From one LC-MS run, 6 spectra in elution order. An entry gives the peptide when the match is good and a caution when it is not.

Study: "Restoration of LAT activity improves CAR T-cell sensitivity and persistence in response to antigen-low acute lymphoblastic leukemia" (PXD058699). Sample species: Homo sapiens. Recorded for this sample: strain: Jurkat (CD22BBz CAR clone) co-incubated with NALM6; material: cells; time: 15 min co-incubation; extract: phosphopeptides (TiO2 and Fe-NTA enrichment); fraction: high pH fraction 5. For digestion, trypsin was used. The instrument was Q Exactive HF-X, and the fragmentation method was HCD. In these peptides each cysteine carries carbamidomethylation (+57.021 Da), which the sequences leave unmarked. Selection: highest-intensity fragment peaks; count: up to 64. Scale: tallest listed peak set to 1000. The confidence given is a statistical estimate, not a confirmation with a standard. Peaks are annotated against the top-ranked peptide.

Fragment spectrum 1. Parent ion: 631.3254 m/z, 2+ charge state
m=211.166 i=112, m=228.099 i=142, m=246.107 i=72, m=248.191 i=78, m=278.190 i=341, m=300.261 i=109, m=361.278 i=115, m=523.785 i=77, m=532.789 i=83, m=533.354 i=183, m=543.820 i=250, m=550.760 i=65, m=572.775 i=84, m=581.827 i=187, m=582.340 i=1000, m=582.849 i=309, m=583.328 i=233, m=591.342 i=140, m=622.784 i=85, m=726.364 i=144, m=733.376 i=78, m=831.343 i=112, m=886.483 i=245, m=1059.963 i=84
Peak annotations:
- y(2), 248.19
- y(3), 361.28
- parent-H3PO4++, 582.34
Top hit: T[Phospho]DS[Phospho]LR[Label:13C(6)]R[Label:13C(6)]IPK[Label:2H(4)] (0.25)

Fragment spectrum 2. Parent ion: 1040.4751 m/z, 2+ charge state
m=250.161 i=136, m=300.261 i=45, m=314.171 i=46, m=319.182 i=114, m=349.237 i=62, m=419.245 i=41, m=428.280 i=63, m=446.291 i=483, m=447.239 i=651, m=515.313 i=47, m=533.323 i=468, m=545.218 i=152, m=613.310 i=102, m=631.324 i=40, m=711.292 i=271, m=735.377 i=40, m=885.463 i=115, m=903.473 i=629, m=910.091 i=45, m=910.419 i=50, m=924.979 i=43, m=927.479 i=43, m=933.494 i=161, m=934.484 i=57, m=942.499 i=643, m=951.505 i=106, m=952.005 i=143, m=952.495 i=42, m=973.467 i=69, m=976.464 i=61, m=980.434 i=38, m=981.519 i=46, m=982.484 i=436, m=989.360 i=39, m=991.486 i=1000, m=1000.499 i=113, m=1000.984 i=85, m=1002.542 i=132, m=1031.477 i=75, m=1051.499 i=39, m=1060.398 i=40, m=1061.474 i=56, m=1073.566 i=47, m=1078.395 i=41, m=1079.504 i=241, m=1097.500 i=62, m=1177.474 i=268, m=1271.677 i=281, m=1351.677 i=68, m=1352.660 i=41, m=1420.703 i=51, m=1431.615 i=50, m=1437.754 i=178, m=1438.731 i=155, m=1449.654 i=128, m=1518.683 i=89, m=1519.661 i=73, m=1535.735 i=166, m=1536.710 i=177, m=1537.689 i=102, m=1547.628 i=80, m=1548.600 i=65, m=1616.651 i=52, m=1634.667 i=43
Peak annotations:
- b(2), 250.16
- b(3)-H3PO4, 319.18
- y(3), 349.24
- y(4)-H2O, 428.28
- y(4), 446.29
- b(4)-H3PO4, 447.24
- y(5)-H2O, 515.31
- y(5), 533.32
- b(4), 545.22
- y(6)-NH3, 631.32
- b(6)-H3PO4, 711.29
- y(7), 735.38
- y(9)-H2O, 885.46
- y(9), 903.47
- y(18)-H3PO4++, 910.42
- b(9)-H3PO4, 980.43
- b(8)-H2O, 989.36
- parent-H3PO4++, 991.49
- y(10), 1002.54
- parent-H2O++, 1031.48
- b(9)-H2O, 1060.40
- b(10)-H3PO4, 1079.50
- b(10), 1177.47
- y(13), 1271.68
- y(15)-H3PO4, 1437.75
- b(14)-H3PO4, 1449.65
- y(15), 1535.74
- b(14), 1547.63
- b(15)-H2O, 1616.65
- b(15), 1634.67
Top hit: R[Label:13C(6)]SS[Phospho]QPS[Phospho]PTAVPASDSPPTK[Label:2H(4)] (0.75); else R[Label:13C(6)]S[Phospho]SQPS[Phospho]PTAVPASDSPPTK[Label:2H(4)] (0.25)

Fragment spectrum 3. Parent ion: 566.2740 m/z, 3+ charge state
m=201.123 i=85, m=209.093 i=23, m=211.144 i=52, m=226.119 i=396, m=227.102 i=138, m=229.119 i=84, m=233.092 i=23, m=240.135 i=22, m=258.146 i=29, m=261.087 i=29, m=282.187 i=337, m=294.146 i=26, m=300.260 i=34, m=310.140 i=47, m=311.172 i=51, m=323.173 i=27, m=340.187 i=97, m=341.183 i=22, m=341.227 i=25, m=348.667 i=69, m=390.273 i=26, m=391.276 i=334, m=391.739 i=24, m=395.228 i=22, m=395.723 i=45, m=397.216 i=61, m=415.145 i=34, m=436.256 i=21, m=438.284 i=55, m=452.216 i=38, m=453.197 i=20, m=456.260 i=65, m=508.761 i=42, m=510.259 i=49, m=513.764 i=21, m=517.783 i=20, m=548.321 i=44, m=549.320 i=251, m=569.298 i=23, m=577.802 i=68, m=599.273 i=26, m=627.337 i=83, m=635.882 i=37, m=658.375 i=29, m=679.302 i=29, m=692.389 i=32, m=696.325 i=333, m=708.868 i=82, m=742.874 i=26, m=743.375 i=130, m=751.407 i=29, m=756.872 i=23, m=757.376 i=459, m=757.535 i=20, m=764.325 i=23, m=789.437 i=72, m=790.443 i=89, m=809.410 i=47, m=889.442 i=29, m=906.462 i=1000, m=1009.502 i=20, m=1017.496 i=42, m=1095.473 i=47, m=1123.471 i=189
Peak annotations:
- y(3), 391.28
- y(6)++, 391.74
- y(7)++, 456.26
- y(9)++, 577.80
- y(10)++, 627.34
- y(11)++, 708.87
- y(12)-H3PO4++, 743.38
- y(8)-NH3, 1009.50
Top hit: IS[Phospho]YVQDENR[Label:13C(6)]DPIR[Label:13C(6)] (0.90)
Mods: phosphorylation on S2, a heavy SILAC label on R9 and a heavy SILAC label on R13

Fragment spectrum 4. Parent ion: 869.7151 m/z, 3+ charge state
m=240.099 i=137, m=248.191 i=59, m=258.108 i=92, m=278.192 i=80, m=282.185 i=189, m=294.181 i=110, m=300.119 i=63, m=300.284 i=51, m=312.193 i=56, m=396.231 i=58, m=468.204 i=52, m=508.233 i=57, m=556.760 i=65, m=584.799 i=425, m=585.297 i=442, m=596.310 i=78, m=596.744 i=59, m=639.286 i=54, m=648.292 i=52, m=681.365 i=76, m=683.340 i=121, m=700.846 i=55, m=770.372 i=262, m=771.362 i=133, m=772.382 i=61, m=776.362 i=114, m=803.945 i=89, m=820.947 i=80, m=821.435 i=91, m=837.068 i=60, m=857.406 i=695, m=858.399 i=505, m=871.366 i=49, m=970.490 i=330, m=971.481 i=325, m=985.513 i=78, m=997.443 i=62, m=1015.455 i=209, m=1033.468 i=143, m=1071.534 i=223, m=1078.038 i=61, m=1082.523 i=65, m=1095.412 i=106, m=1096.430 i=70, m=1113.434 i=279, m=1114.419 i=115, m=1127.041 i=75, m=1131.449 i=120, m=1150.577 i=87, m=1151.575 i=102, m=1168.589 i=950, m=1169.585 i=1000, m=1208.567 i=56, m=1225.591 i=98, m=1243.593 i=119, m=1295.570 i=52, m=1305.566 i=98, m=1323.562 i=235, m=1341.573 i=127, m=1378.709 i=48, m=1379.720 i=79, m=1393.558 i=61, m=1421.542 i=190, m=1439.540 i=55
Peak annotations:
- b(2)-H2O, 240.10
- b(2), 258.11
- y(2), 282.19
- internal LPT-H2O, 294.18
- internal LPT, 312.19
- y(3), 396.23
- y(11)++, 584.80
- y(11)++ iso1, 585.30
- y(5), 596.31
- y(6), 683.34
- y(7), 770.37
- y(14)-H2O++, 771.36
- b(7)-H2O, 776.36
- y(8), 857.41
- y(16)-H3PO4++, 858.40
- y(9), 970.49
- y(10), 1071.53
- b(10)-H3PO4, 1131.45
- y(11)-H2O, 1150.58
- y(11)-NH3, 1151.58
- y(11), 1168.59
- y(11) iso1, 1169.59
- b(12)-H3PO4, 1341.57
- y(13), 1378.71
- y(13) iso1, 1379.72
- b(12)-H2O, 1421.54
- b(12), 1439.54
Top hit: EQGTESR[Label:13C(6)]SS[Phospho]T[Phospho]PLPTISSSAENTR[Label:13C(6)] (0.20); else EQGTES[Phospho]R[Label:13C(6)]SST[Phospho]PLPTISSSAENTR[Label:13C(6)] (0.15); else EQGT[Phospho]ESR[Label:13C(6)]SST[Phospho]PLPTISSSAENTR[Label:13C(6)] (0.10); else EQGTESR[Label:13C(6)]S[Phospho]ST[Phospho]PLPTISSSAENTR[Label:13C(6)] (0.10)

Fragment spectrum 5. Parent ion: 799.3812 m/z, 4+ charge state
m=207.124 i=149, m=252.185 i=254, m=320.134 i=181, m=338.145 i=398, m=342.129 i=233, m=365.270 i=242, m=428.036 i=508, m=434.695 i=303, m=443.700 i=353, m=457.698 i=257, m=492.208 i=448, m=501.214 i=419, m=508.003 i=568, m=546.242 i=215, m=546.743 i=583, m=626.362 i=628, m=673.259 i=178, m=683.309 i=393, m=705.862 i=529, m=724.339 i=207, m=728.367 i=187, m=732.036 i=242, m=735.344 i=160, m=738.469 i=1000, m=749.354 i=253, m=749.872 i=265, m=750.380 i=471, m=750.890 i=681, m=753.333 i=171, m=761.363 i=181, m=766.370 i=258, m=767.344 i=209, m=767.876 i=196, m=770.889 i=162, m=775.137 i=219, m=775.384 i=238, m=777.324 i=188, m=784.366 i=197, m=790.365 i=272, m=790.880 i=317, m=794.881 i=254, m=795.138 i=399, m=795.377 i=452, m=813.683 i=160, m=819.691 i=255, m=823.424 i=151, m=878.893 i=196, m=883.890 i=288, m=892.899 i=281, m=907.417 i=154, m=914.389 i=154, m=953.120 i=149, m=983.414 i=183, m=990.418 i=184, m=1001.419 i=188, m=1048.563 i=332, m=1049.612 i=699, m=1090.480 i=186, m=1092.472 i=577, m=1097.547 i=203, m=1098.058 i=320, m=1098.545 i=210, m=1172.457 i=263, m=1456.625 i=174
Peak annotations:
- y(2), 252.19
- b(3)-H2O, 320.13
- b(3), 338.15
- y(3), 365.27
- b(8)++, 457.70
- b(9)-H2O++, 492.21
- b(9)++, 501.21
- internal PPS[Phospho]PVD, 673.26
- y(12)++, 705.86
- y(19)+++, 732.04
- y(6), 738.47
- b(7), 777.32
- parent-H2O++++, 794.88
- parent-H2O++++ iso1, 795.14
- b(22)+++, 819.69
- b(16)-H2O++, 883.89
- b(16)++, 892.90
- b(8), 914.39
- y(25)+++, 953.12
- b(9)-H2O, 983.41
- b(9), 1001.42
- y(19)-H3PO4++, 1048.56
- y(9), 1049.61
- y(19)++, 1097.55
- y(19)++ iso1, 1098.06
Top hit: EAHHSNTHSPEVSHPHPPS[Phospho]PVDPYLLTK[Label:2H(4)] (0.85)
Mods: phosphorylation on S19 and a SILAC label on K28

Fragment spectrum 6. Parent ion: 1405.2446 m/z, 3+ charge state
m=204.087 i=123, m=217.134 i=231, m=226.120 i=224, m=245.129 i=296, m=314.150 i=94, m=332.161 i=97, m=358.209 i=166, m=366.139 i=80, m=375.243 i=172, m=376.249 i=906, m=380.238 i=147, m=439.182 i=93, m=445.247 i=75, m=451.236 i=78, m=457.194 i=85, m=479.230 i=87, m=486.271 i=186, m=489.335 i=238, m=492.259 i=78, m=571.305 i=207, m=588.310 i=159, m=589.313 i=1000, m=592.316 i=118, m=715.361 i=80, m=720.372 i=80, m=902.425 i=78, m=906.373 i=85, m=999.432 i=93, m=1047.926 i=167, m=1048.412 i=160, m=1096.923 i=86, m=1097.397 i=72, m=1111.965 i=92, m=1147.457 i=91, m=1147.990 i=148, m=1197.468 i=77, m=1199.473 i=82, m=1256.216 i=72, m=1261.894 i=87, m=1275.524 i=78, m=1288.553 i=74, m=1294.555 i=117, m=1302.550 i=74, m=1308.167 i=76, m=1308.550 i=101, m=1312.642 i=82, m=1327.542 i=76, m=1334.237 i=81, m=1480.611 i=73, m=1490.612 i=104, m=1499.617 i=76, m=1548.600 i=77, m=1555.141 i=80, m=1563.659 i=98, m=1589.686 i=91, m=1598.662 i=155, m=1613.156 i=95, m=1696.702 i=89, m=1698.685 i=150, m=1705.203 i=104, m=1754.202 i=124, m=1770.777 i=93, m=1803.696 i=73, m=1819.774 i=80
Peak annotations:
- internal GAP, 226.12
- b(3)-H2O, 314.15
- b(3), 332.16
- internal PPED, 439.18
- internal SPFL, 445.25
- a(4), 451.24
- b(4), 479.23
- internal PFLQ, 486.27
- y(4), 492.26
- y(5)-H2O, 571.31
- y(5), 589.31
- b(5), 592.32
- y(7)-H3PO4, 715.36
- b(6), 720.37
- y(16)-H3PO4++, 906.37
- y(19)-H3PO4++, 1047.93
- y(19)++, 1096.92
- y(21)-H3PO4++, 1111.97
- y(22)-H3PO4++, 1147.46
- y(10), 1199.47
- y(28)-H3PO4++, 1490.61
- b(28)-NH3++, 1499.62
- b(29)-H2O++, 1563.66
- y(32)-H3PO4++, 1698.69
Top hit: FSPFLQTAEDNTQDEVAGAPADHHGPS[Phospho]DEEQGS[Phospho]PPEDK[Label:2H(4)] (0.90)
Mods: phosphorylation on S27, phosphorylation on S33 and a SILAC label on K38